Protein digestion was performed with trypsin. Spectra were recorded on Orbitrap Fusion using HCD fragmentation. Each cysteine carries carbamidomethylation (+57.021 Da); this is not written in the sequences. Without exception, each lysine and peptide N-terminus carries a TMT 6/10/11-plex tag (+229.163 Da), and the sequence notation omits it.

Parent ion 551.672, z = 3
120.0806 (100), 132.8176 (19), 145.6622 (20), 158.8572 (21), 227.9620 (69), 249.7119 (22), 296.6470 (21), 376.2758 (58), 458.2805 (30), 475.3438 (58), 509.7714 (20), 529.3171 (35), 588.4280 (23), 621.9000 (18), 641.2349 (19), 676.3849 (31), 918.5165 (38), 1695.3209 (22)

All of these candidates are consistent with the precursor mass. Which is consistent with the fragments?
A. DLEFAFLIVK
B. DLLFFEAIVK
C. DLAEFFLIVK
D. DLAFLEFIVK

D; DLAFLEFIVK. A count of matched b and y ions gives 4 for A, 4 for B, 5 for C and 7 for D.

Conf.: 0.99
Explained peaks: 120.0806 immonium F | 376.2758 y1 | 458.2805 b2 | 475.3438 y2 | 529.3171 b3 | 588.4280 y3 | 676.3849 b4 | 918.5165 b6